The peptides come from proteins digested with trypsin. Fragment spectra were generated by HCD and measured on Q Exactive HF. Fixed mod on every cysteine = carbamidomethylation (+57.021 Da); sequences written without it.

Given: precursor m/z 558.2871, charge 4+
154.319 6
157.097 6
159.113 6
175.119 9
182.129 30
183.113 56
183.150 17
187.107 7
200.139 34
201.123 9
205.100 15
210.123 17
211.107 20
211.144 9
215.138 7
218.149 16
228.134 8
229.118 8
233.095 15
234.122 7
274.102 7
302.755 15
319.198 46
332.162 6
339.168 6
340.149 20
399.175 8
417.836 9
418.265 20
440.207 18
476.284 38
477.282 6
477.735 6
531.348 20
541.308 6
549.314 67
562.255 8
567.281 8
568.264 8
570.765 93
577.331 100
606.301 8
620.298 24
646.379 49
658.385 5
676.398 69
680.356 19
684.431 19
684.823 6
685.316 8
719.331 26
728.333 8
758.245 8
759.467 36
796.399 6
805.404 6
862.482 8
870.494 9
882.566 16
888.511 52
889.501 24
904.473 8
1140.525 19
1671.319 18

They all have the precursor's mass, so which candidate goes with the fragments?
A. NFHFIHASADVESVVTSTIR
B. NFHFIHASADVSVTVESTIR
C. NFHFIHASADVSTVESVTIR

Choose A, NFHFIHASADVESVVTSTIR. The counts of b and y ions that match are 12 for A, 8 for B and 7 for C.

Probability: 0.99
Ion assignments: y(1) 175.119; y(4) 476.284; y(5) 577.331; y(6) 676.398; b(3) 399.175; b(6) 796.399; b(8)^2 477.735; b(10) 1140.525; b(10)^2 570.765; b(11)^2 620.298; b(12)^2 684.823; b(13)^2 728.333; y(6)-18 658.385; b(10)-17^2 562.255; b(13)-18^2 719.331; a(2) 234.122; internal-SAD 274.102